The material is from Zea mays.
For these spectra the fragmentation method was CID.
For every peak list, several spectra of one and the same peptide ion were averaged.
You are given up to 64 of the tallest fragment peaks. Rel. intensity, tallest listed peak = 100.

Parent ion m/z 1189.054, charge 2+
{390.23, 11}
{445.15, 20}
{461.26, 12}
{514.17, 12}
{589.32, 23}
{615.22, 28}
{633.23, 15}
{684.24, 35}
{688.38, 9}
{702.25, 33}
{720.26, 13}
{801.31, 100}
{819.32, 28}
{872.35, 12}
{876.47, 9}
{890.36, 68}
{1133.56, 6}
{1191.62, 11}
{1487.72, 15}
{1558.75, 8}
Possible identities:
  (+42.01)-GDETSTSVAPQEQESTVQAGSVK, 0.99
Elemental formula: C96H157N27O43 | Residues whose order the peaks leave open: G1-T4, S5-T6, P10-E12, Q13-E14, S15-T16, G20-K23
Fragment assignments:
- y4, 390.23
- b4, 445.15
- y5, 461.26
- b5-H2O, 514.17
- y6, 589.32
- b6-H2O, 615.22
- b6, 633.23
- y7, 688.38
- b7-H2O, 702.25
- b7, 720.26
- b8-H2O, 801.31
- b8, 819.32
- b9-H2O, 872.35
- y9, 876.47
- b9, 890.36
- y11, 1133.56
- y14, 1487.72
- y15, 1558.75